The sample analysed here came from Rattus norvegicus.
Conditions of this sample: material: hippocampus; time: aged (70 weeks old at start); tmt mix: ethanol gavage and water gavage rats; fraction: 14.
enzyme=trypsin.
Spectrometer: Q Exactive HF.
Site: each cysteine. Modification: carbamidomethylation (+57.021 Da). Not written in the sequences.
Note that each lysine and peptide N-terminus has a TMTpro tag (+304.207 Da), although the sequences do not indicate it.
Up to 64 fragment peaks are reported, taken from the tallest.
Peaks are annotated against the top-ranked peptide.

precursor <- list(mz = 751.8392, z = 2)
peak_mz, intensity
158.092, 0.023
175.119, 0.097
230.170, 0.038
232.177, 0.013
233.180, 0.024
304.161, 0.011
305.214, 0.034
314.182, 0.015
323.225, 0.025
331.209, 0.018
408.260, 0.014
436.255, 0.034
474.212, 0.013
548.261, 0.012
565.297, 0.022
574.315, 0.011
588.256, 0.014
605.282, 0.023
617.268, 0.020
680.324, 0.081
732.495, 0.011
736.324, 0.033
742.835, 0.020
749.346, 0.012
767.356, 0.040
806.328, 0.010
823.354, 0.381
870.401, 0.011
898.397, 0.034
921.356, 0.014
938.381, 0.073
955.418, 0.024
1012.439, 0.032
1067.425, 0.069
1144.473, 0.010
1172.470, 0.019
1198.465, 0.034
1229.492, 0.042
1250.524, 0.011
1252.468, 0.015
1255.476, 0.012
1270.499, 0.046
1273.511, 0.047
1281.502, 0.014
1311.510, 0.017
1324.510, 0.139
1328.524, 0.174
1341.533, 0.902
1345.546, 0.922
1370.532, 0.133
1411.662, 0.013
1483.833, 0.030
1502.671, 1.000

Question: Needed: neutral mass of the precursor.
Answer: 1501.664 Da, which is the difference m/z − 1.00728 multiplied by 2.

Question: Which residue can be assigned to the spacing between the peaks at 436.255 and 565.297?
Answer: The spacing of 129.042 matches glutamate (E), whose residue mass is 129.043.

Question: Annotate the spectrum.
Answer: 1502.671 (p), 823.354 (y8), 175.119 (y1), 680.324 (b3), 938.381 (y9), 1067.425 (y10), 1229.492 (b9), 767.356 (b4), 305.214 (cleaved tag), 898.397 (b5), 436.255 (b1), 736.324 (y7), 1012.439 (b7), 955.418 (b6), 158.092 (y1-17), 605.282 (y6), 565.297 (b2), 742.835 (p-18(2+)), 1172.470 (b8), 331.209 (y3), 314.182 (y3-17), 921.356 (y9-17), 408.260 (a1), 588.256 (y6-17), 474.212 (y4-17), 749.346 (b4-18), 548.261 (y5), 870.401 (a5), 1144.473 (a8), 806.328 (y8-17)

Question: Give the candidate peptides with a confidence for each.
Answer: MEDSMGGCGVR
Certainty: 0.99

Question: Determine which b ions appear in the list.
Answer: b1, b2, b3, b4, b5, b6, b7, b8 and b9.

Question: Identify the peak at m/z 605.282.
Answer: m/z 605.282 represents y6, namely the last 6 residues (GGCGVR), charge 1+.

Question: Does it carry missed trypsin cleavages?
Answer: None.

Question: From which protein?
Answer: Intracellular hyaluronan-binding protein 4 (Habp4, A1L1K8), residues 227 to 237.